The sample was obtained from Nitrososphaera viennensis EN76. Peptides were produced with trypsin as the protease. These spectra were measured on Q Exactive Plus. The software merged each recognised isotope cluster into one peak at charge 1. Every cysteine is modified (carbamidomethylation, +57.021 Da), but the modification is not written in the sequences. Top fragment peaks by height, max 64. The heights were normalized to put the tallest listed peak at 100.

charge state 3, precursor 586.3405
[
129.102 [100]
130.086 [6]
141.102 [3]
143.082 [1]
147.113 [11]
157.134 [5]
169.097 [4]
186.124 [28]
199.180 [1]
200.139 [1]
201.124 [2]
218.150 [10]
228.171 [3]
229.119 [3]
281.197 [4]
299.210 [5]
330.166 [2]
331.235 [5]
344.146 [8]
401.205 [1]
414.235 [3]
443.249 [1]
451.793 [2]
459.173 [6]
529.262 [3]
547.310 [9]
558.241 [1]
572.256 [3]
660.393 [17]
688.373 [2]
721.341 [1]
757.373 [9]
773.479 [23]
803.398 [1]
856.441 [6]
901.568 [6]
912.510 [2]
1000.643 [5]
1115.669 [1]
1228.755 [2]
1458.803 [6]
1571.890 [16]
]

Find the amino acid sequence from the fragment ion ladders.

The 3+ precursor at m/z 586.3405 corresponds to a neutral mass of 1756.000 Da.

With water plus a proton (19.018) as the starting point, the y ladder from the C-terminus reads:
y1 147.113: +128.095 = K
y2 218.150: +71.037 = A
y3 331.235: +113.085 = L/I
y5 547.310: +216.075 = a gap that may be D + T, or E + S (this step gives no order)
y6 660.393: +113.083 = L/I
y7 773.479: +113.086 = L/I
y8 901.568: +128.089 = K
y9 1000.643: +99.075 = V
y10 1115.669: +115.026 = D
y11 1228.755: +113.086 = L/I
y13 1458.803: +230.048 = perhaps D + D
y14 1571.890: +113.087 = L/I
Taking the last y ion from MH+ leaves 185.12 = a gap that may be G + K (this step gives no order)

The b ions, taken from the N-terminus, build up from a proton (1.007):
b2 186.124: +185.117 = a gap that may be G + K (this step gives no order)
b3 299.210: +113.086 = L/I
b4 414.235: +115.025 = D
b5 529.262: +115.027 = D
b7 757.373: +228.111 = a gap that may be D + L/I, or E + V, or M + P (this step gives no order)
b8 856.441: +99.068 = V

Putting the steps together: [gap 185.117]LDDLDVKLL[gap 216.075]LAK. This is not a full sequence. I and L are not distinguished.

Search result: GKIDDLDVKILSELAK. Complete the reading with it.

- GK: calculated 185.116, observed 185.117
- SE: calculated 216.075, observed 216.075
The whole peptide comes to 1755.998 Da, against 1756.000 measured.

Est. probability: 0.99
Labelled peaks: y1-H2O at 129.102, b2 at 186.124, y7 at 773.479, y6 at 660.393, y14 at 1571.890, y1 at 147.113, y2 at 218.150, y5 at 547.310, b7 at 757.373, int IDD at 344.146, y1-NH3 at 130.086, y13 at 1458.803, y8 at 901.568, int DDLD at 459.173, b8 at 856.441, y3 at 331.235, y9 at 1000.643, b3 at 299.210, b3-H2O at 281.197, b2-NH3 at 169.097, int VK at 228.171, int ID at 229.119, b5 at 529.262, b3-H2O(2+) at 141.102, b4 at 414.235, int LSE at 330.166, y2-NH3 at 201.124, y11 at 1228.755, y2-H2O at 200.139, int SELA at 401.205, y4-NH3 at 443.249, y10 at 1115.669